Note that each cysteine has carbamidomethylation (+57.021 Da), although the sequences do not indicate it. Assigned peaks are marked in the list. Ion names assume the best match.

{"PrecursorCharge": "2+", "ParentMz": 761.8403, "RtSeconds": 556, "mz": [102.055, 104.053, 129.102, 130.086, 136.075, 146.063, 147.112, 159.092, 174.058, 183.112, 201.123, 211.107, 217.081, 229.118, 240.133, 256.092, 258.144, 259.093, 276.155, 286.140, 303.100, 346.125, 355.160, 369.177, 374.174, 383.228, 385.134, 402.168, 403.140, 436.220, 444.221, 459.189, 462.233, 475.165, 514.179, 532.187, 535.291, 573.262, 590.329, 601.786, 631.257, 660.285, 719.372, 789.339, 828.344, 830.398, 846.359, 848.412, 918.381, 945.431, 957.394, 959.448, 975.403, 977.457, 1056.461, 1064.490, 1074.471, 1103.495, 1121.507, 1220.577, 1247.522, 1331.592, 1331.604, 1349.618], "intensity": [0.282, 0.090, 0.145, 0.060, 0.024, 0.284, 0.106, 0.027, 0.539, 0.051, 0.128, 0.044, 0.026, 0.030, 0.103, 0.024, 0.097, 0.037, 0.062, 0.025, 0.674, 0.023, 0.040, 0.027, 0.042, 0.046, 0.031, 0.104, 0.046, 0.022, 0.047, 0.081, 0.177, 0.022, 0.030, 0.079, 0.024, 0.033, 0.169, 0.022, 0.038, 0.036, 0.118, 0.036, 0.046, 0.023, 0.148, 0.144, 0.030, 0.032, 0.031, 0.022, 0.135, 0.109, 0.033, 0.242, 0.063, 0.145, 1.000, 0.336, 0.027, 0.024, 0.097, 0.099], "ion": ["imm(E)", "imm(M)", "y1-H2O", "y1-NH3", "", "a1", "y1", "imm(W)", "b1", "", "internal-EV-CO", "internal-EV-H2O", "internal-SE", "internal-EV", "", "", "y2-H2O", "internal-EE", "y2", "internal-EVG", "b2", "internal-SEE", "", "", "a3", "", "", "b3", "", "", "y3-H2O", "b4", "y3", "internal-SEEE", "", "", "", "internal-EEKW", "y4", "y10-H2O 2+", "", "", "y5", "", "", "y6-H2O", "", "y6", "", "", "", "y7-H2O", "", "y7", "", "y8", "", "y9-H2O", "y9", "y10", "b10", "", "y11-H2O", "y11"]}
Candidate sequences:
  [Acetyl]-MEVGSEEEKWEK	99%
Modifications: acetylation on the N-terminus; Precursor error: +0.2 ppm; Intensity explained: 83%; Bond coverage: 11 of 11; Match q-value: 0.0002; Neutral mass: 1521.666 Da

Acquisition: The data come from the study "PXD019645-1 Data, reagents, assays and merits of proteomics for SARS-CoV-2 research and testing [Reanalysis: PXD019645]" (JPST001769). The protease used was trypsin. Measurements were performed with Orbitrap Fusion Lumos as the instrument.